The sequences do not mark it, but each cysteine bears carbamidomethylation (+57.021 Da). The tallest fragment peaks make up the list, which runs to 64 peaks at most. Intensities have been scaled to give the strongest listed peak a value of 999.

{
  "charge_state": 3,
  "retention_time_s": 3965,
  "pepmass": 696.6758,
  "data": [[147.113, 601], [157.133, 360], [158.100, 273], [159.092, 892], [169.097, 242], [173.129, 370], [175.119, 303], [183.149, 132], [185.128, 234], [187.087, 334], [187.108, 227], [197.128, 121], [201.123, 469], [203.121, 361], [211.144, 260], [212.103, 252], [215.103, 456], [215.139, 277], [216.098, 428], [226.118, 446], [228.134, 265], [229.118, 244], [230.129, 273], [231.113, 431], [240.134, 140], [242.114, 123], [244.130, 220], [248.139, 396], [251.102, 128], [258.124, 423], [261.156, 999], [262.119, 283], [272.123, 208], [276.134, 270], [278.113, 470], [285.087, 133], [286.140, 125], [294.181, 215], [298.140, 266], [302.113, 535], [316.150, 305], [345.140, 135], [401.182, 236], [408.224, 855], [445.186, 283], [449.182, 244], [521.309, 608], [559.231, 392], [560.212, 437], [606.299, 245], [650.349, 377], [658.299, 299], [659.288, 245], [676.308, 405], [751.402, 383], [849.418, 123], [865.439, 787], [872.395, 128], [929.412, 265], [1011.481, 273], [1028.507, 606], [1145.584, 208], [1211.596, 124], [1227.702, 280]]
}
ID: QFWDVVDGLYNTELFNK
Reliability: 99%
Also possible: none close
Error: +2.7 ppm | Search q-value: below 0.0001 | From protein: Putative outer membrane protein (VSAL_I0165, B6EPC2) | Residues: 340-356 | Protein's organism: Aliivibrio salmonicida | Order taken from the database: Q1-F2, W3-V5, V6-L9
Marked peaks: 261.156 = y2, 159.092 = Imm-W, 408.224 = y3, 865.439 = y7, 521.309 = y4, 1028.507 = y8, 147.113 = y1, 302.113 = WD internal, 278.113 = YN internal, 215.103 = DV internal, 560.212 = b4-NH3, 216.098 = NT internal, 258.124 = b2-H2O, 676.308 = b5, 248.139 = a2, 559.231 = b4-H2O, 751.402 = y6, 650.349 = y5, 658.299 = b5-H2O, 445.186 = b3-NH3, 262.119 = FN internal, 1011.481 = y8-NH3, 276.134 = b2, 929.412 = b8-H2O, 659.288 = b5-NH3, 449.182 = FWD internal, 401.182 = WDV internal, 187.108 = DV-CO internal, 244.130 = y2-NH3, 272.123 = VDG internal, 345.140 = NTE internal, 872.395 = b7-H2O, 286.140 = DGL internal

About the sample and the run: Source species: Aliivibrio salmonicida LFI1238. Sample conditions: strain: LFI1238; medium: minimal medium with 1% beta-chitin as sole carbon source; time: mid-exponential phase. Cleaved with trypsin. Acquired on Q Exactive with HCD.